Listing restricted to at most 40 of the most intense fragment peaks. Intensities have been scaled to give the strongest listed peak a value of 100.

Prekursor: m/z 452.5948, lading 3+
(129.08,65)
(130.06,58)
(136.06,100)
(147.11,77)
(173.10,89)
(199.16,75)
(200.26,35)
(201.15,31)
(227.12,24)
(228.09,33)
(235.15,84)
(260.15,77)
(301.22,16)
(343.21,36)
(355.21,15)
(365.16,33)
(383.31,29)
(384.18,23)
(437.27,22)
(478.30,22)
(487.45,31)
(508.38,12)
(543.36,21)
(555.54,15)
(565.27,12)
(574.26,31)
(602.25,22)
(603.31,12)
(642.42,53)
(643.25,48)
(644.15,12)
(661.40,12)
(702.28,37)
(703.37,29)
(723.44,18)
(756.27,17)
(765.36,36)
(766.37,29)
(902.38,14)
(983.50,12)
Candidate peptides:
#1 LLNLHYGGLDIK, probability 99%
Theoretical neutral mass: 1354.7609 Da
Error: +1.2 ppm
Intensity explained: 40%
Bond coverage: 7 of 11
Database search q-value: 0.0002
Residues the ladder does not order: G7-D10
Fragment matches:
129.08	y1-18
136.06	immonium Y
147.11	y1
199.16	a2
227.12	b2
260.15	y2
383.31	y7^2+
437.27	b4-17
508.38	y9^2+
565.27	y10^2+
602.25	y6
765.36	y7
902.38	y8

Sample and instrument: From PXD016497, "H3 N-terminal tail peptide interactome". The sample under study is from Xenopus laevis. Digestion of the proteins employed trypsin. Instrument used: Orbitrap Fusion. Fragmentation used: HCD. Fragments were measured at unit resolution, so match them within 0.5 m/z.